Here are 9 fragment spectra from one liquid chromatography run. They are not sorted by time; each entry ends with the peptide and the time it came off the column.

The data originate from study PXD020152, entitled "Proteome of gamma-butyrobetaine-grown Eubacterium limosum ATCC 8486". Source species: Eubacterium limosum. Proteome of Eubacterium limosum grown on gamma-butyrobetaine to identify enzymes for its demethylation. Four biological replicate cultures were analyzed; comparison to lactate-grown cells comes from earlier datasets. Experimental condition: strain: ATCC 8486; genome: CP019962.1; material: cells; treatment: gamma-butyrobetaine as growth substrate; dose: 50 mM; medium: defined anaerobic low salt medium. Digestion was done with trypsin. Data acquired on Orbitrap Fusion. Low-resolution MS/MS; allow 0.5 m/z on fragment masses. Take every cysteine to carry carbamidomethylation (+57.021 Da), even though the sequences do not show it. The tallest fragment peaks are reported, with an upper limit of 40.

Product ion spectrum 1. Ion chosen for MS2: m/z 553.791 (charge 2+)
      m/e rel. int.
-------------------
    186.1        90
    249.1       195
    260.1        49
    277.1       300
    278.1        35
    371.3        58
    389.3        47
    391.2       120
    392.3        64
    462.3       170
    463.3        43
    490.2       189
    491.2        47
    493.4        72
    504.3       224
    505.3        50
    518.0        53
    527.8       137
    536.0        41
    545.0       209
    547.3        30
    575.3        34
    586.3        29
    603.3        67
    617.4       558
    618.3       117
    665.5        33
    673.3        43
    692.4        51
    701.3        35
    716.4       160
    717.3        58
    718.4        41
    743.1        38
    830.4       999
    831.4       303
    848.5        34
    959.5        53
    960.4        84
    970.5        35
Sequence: FENVLDEIK (0.99)
Assigned peaks: a2+ = 249.1, b2+ = 277.1, y3-H2O+ = 371.3, y3+ = 389.3, b3+ = 391.2, b4+ = 490.2, b4+ isotope = 491.2, y4+ = 504.3, y4+ isotope = 505.3, prec-H2O++ = 545.0, a5+ = 575.3, b5-NH3+ = 586.3, b5+ = 603.3, y5+ = 617.4, y5+ isotope = 618.3, b6-NH3+ = 701.3, y6+ = 716.4, y6+ isotope = 717.3, y7+ = 830.4, y7+ isotope = 831.4, y8+ = 959.5, b8+ = 960.4
Retention time: 31.2 min

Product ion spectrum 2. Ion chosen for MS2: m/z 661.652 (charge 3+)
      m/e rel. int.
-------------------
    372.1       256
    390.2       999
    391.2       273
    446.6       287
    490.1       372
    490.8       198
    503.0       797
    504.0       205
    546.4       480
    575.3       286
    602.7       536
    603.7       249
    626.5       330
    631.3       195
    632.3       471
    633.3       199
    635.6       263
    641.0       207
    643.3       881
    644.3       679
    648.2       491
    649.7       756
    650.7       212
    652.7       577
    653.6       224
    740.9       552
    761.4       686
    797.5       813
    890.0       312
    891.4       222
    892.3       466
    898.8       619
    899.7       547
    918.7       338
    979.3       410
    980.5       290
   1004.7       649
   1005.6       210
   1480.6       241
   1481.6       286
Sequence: SVGQYLGEGLSMEEINEK (0.99)
Assigned peaks: b4+ = 372.1, y3+ = 390.2, y3+ isotope = 391.2, b9++ or y7++ = 446.6, b10++ = 503.0, b11++ = 546.4, y10++ = 575.3, b12-H2O++ = 602.7, b6-NH3+ or y11-NH3++ = 631.3, y5+ = 632.3, y5+ isotope = 633.3, b6+ = 648.2, b14++ = 740.9, y6+ = 761.4, b15++ = 797.5, b9+ = 891.4, y7+ = 892.3, y16++ = 898.8, b17++ = 918.7, y8+ = 979.3, y8+ isotope = 980.5, b14+ = 1480.6
Retention time: 32.6 min

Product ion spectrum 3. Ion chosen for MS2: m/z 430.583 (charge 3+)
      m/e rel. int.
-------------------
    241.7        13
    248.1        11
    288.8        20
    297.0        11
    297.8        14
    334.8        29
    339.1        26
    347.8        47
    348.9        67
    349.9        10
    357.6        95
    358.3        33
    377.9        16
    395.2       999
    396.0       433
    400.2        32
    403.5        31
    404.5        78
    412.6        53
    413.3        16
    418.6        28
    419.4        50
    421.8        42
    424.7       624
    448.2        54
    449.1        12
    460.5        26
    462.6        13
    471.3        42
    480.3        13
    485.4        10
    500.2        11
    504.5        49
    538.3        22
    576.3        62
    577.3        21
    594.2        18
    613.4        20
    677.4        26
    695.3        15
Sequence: KIEELTQVTTK (0.99)
Assigned peaks: y5++ = 288.8, b6++ = 357.6, y7++ = 395.2, b7++ = 421.8, prec-H2O+++ = 424.7, y4+ = 448.2, y4+ isotope = 449.1, y8++ = 460.5, b8++ = 471.3, y5+ = 576.3, y5+ isotope = 577.3, b5+ = 613.4, y6+ = 677.4
Retention time: 23.3 min

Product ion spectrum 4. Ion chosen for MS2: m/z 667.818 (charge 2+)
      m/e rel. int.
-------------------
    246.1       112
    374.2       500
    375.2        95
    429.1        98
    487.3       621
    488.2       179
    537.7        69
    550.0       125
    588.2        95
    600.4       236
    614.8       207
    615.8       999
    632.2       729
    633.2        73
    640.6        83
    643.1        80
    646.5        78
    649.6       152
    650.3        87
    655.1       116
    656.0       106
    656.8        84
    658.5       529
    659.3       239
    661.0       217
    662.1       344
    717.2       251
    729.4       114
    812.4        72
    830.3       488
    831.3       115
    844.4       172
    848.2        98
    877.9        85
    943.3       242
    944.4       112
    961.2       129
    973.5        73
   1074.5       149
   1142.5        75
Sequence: EMTEDEIIQAR (0.99)
Assigned peaks: y2+ = 246.1, y3+ = 374.2, y3+ isotope = 375.2, y4+ = 487.3, y4+ isotope = 488.2, y9++ = 537.7, b5-H2O+ = 588.2, y5+ = 600.4, prec-H2O++ = 658.5, b6-H2O+ = 717.2, y6+ = 729.4, b7-H2O+ = 830.3, b7-H2O+ isotope = 831.3, y7+ = 844.4, b7+ = 848.2, b8-H2O+ = 943.3, b8-H2O+ isotope = 944.4, b8+ = 961.2, y8+ = 973.5, y9+ = 1074.5, b10-H2O+ = 1142.5
Retention time: 26.7 min

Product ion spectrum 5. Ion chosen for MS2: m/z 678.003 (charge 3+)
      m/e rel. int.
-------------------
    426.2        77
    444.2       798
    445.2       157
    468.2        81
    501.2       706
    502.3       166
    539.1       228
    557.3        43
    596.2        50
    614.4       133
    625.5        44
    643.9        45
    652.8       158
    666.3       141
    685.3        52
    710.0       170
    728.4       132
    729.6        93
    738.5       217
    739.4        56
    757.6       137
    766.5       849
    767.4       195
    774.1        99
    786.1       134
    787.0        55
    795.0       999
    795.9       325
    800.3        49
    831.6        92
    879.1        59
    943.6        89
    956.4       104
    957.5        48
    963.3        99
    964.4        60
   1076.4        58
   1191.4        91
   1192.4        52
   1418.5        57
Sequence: EQLDAGADYLDLNIGPAEK (0.99)
Assigned peaks: y4-H2O+ = 426.2, y4+ = 444.2, y4+ isotope = 445.2, b4-H2O+ = 468.2, y5+ = 501.2, y5+ isotope = 502.3, b10++ = 539.1, b5+ = 557.3, y6+ = 614.4, b12-H2O++ = 643.9, b12++ = 652.8, b7+ = 685.3, y13++ or b13++ = 710.0, y7+ = 728.4, y14++ = 738.5, b14-H2O++ = 757.6, b14++ = 766.5, y15++ = 774.1, b15-H2O++ = 786.1, b15++ = 795.0, b8+ = 800.3, y16++ = 831.6, b18++ = 943.6, y9+ = 956.4, y9+ isotope = 957.5, b9+ = 963.3, b9+ isotope = 964.4, b10+ = 1076.4, b11+ = 1191.4, b11+ isotope = 1192.4
Retention time: 33.5 min

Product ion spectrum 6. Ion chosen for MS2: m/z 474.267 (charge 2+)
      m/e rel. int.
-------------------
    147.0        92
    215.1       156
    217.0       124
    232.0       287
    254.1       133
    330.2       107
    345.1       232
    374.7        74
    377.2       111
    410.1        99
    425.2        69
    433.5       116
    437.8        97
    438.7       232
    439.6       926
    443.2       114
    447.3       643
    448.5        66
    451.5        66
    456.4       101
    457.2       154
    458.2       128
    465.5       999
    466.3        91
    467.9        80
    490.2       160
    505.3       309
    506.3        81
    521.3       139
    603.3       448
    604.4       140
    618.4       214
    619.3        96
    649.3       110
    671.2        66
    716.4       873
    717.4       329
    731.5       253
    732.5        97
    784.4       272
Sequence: ACLILTEK (0.99)
Assigned peaks: y1+ = 147.0, b2+ = 232.0, b3+ = 345.1, y3+ = 377.2, y7++ = 438.7, prec-H2O++ = 465.5, y4+ = 490.2, y5+ = 603.3, y5+ isotope = 604.4, y6+ = 716.4, y6+ isotope = 717.4
Retention time: 25.8 min

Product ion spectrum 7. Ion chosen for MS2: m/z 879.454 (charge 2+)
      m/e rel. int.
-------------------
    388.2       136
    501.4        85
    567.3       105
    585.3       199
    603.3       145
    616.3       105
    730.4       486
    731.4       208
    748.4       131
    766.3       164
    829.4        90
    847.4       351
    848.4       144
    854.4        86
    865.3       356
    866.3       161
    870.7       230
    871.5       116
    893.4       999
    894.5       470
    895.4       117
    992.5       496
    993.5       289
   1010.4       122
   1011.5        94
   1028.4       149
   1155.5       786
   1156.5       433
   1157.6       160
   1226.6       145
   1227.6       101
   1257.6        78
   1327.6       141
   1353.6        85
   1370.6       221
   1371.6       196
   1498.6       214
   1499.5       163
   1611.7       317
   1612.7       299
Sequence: TSIETAYVYNDIQIK (0.99)
Assigned peaks: y3+ = 388.2, y4+ = 501.4, b6-H2O+ = 585.3, b6+ = 603.3, y5+ = 616.3, y6+ = 730.4, y6+ isotope = 731.4, b7-H2O+ = 748.4, b7+ = 766.3, b8-H2O+ = 847.4, b8-H2O+ isotope = 848.4, b8+ = 865.3, b8+ isotope = 866.3, prec-H2O++ = 870.7, y7+ = 893.4, y7+ isotope = 894.5, y8+ = 992.5, y8+ isotope = 993.5, b9-H2O+ = 1010.4, b9-H2O+ isotope = 1011.5, b9+ = 1028.4, y9+ = 1155.5, y9+ isotope = 1156.5, y10+ = 1226.6, y10+ isotope = 1227.6, b11+ = 1257.6, y11+ = 1327.6, b12-NH3+ = 1353.6, b12+ = 1370.6, b12+ isotope = 1371.6, b13+ = 1498.6, b13+ isotope = 1499.5, b14+ = 1611.7, b14+ isotope = 1612.7
Retention time: 31.3 min

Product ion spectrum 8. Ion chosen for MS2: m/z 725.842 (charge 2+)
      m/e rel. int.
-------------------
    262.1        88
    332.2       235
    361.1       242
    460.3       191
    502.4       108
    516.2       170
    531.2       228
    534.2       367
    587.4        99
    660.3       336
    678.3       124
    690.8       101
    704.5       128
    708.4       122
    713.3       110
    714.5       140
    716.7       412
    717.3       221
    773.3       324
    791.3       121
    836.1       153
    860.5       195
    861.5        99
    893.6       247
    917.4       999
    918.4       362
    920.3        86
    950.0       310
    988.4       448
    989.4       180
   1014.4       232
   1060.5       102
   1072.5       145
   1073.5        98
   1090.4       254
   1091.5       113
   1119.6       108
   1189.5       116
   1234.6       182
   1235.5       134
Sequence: SEDMAGSIEAVVDK (0.99)
Assigned peaks: y2+ = 262.1, b3+ = 332.2, y3+ = 361.1, y4+ = 460.3, b5-H2O+ = 516.2, y5+ = 531.2, b5+ = 534.2, y6+ = 660.3, b7+ = 678.3, prec-H2O++ = 716.7, y7+ = 773.3, b8+ = 791.3, y8+ = 860.5, y8+ isotope = 861.5, y9+ = 917.4, y9+ isotope = 918.4, b9+ = 920.3, y10+ = 988.4, y10+ isotope = 989.4, b11-H2O+ = 1072.5, b11-H2O+ isotope = 1073.5, b11+ = 1090.4, b11+ isotope = 1091.5, y11+ = 1119.6, b12+ = 1189.5, y12+ = 1234.6, y12+ isotope = 1235.5
Retention time: 30.9 min

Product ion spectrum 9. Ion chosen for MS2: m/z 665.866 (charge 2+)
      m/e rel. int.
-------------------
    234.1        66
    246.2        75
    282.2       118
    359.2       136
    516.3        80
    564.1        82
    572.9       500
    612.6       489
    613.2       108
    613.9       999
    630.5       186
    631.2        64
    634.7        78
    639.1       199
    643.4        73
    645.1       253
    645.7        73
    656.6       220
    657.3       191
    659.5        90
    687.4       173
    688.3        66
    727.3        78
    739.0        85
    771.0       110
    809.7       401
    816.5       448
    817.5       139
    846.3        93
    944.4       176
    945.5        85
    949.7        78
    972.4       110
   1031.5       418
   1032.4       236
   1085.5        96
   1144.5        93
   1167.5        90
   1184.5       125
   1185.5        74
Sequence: VSISQEDNVLVK (0.99)
Assigned peaks: y2+ = 246.2, b3-H2O+ = 282.2, y3+ = 359.2, y9++ = 516.3, y10++ = 572.9, prec-H2O++ = 656.6, y6+ = 687.4, y6+ isotope = 688.3, y7+ = 816.5, y7+ isotope = 817.5, y8+ = 944.4, y8+ isotope = 945.5, b9+ = 972.4, y9+ = 1031.5, y9+ isotope = 1032.4, b10+ = 1085.5, y10+ = 1144.5, b11-NH3+ = 1167.5, b11+ = 1184.5, b11+ isotope = 1185.5
Retention time: 27.0 min